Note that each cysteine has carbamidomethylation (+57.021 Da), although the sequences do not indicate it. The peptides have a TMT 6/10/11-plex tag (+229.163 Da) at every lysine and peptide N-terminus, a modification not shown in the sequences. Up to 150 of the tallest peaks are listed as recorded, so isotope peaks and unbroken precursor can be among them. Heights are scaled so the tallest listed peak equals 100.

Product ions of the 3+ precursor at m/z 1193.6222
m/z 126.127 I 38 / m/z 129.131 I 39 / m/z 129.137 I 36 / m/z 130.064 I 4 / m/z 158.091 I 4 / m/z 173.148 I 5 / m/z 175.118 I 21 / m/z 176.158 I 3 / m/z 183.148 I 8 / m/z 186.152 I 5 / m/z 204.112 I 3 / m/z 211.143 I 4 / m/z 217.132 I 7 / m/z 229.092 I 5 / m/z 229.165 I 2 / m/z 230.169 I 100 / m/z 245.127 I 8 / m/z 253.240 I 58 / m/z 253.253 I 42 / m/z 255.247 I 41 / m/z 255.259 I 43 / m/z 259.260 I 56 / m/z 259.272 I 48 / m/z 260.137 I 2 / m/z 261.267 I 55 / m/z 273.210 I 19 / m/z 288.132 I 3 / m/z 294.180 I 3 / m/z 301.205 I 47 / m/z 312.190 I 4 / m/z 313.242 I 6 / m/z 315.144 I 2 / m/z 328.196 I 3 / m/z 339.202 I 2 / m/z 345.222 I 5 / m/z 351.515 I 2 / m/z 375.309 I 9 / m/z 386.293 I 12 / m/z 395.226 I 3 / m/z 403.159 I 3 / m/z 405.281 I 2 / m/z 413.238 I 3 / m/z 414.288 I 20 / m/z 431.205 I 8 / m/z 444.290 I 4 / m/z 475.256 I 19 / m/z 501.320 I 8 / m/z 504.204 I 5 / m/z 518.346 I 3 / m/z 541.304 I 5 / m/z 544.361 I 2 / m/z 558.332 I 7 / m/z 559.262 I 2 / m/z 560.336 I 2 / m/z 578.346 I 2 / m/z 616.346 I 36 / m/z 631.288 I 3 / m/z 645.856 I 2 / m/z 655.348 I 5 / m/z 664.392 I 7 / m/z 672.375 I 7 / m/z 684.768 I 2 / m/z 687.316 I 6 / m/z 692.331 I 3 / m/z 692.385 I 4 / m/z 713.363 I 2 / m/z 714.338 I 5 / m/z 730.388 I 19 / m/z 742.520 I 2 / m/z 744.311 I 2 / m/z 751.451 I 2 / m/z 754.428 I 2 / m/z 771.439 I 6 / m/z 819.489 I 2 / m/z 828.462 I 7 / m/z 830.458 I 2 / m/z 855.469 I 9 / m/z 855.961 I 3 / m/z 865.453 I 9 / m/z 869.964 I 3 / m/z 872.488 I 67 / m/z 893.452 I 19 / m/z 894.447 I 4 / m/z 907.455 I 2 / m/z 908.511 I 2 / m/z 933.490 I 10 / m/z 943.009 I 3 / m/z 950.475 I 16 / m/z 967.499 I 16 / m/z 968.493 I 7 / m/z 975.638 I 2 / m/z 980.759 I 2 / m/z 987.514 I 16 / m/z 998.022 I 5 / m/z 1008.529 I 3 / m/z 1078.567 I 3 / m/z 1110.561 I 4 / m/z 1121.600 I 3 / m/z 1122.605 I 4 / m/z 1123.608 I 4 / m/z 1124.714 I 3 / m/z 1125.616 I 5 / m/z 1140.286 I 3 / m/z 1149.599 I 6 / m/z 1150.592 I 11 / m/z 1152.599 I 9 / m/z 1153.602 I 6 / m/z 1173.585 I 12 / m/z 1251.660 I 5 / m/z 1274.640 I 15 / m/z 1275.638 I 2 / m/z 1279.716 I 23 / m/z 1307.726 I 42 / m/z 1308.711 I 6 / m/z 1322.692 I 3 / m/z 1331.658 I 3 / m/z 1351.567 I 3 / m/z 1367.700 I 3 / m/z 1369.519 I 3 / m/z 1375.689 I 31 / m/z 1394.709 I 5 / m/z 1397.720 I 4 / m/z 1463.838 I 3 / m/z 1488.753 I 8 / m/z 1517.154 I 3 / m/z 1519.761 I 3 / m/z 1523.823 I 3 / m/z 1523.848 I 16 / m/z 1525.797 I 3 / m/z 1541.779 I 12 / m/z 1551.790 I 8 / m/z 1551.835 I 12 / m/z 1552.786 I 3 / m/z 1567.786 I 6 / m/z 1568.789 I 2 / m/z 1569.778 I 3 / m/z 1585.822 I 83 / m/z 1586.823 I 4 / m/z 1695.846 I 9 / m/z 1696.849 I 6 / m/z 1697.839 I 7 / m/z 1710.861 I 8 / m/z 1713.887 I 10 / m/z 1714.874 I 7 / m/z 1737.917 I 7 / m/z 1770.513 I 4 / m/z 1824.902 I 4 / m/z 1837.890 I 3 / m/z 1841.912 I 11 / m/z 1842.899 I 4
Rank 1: AISDNYGKPFWQQPITTWDTVNNVGLR - 99%
Modifications: only the fixed ones; Bonds covered: 23 of 26; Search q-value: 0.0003; Protein match: Dehydrogenase/reductase SDR family member 1 (MGAL_10B080581, A0A8B6BVJ9); Residues: 108-134; Stretches of unproven order: P9-F10, P14-I15, G25-L26
Marked peaks:
m/z 126.13: reporter ion
m/z 129.13: reporter ion
m/z 129.14: reporter ion
m/z 158.09: y(1)-NH3+
m/z 175.12: y(1)+
m/z 183.15: int PI-CO
m/z 211.14: int PI
m/z 217.13: int PF-CO
m/z 229.09: int NN
m/z 230.17: intact tag
m/z 245.13: int PF
m/z 260.14: int TW-CO
m/z 273.21: a(1)+
m/z 288.13: int TW
m/z 294.18: int PIT-H2O
m/z 301.21: b(1)+
m/z 312.19: int PIT
m/z 315.14: int WQ
m/z 328.20: y(3)-NH3+
m/z 339.20: int QPI
m/z 345.22: y(3)+
m/z 386.29: a(2)+
m/z 403.16: int TWD
m/z 413.24: int PITT
m/z 414.29: b(2)+
m/z 431.21: int PFW
m/z 444.29: y(4)+
m/z 501.32: b(3)+
m/z 504.20: int TTWD
m/z 541.30: y(5)-NH3+
m/z 558.33: y(5)+
m/z 559.26: int PFWQ
m/z 578.35: int YGK
m/z 616.35: b(4)+
m/z 645.86: b(8)-NH3++
m/z 655.35: y(6)-NH3+
m/z 672.38: y(6)+
m/z 687.32: int PFWQQ
m/z 692.39: int NYGK
m/z 713.36: b(5)-NH3+
m/z 714.34: int PITTWD
m/z 730.39: b(5)+
m/z 771.44: y(7)+
m/z 855.47: y(8)-NH3+
m/z 865.45: a(6)+
m/z 872.49: y(8)+
m/z 893.45: b(6)+
m/z 933.49: b(12)++
m/z 950.48: b(7)+
m/z 987.51: y(9)+
m/z 1173.59: y(10)+
m/z 1274.64: y(11)+
m/z 1275.64: y(11)+ isotope
m/z 1307.73: b(8)+
m/z 1375.69: y(12)+
m/z 1523.85: a(10)+
m/z 1551.84: b(10)+
m/z 1585.82: y(14)+
m/z 1586.82: y(14)+ isotope
m/z 1713.89: y(15)+
m/z 1737.92: b(11)+
m/z 1824.90: y(16)-NH3+

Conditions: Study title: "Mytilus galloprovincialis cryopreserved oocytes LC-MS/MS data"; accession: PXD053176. The sample was obtained from Mytilus galloprovincialis. Sample conditions: material: oocytes; multiplexed conditions: seawater control, DMSO 1.5 M, ethylene glycol 1.5 M, each cryoprotectant with flash freezing or monitored slow freezing; fraction: 7. Proteins were digested with trypsin. Mass spectrometer used: LTQ Orbitrap Elite.